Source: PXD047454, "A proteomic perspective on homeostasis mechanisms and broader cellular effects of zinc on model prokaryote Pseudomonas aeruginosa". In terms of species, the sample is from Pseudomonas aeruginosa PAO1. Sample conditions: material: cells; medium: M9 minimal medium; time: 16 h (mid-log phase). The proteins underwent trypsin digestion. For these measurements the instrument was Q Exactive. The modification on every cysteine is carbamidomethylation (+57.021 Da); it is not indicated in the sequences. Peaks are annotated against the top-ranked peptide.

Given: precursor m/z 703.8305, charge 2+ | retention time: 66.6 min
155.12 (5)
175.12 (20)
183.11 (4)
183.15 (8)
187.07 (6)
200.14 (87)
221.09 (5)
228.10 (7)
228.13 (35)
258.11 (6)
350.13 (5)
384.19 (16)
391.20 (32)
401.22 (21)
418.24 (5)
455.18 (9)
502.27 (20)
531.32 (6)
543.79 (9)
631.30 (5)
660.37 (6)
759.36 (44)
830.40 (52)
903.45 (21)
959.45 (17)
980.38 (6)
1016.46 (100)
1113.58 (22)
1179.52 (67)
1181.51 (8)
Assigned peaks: 175.12 [y1 +R], 401.22 [y3 +PE], 502.27 [y4 +T], 631.30 [y5 +E], 759.36 [y7 +GA], 830.40 [y8 +A], 959.45 [y9 +E], 1016.46 [y10 +G], 1179.52 [y11 +Y], 228.13 [b2 +NL], 391.20 [b3 +Y], 384.19 [y3-NH3], 200.14 [a2], 187.07 [int(GE)], 221.09 [int(YG)], 258.11 [int(GEA)], 350.13 [int(YGE)]
Peptide: NLYGEAGAETPER
Probability: 99%
Modifications: none | Monoisotopic mass: 1405.6474 Da | Precursor error: -0.7 ppm | Explained intensity: 83% | Cleavages seen: 9 of 12 | Observed mass: 1405.646 Da | Order not fixed by the main ion series: N1-L2, G7-A8, P11-E12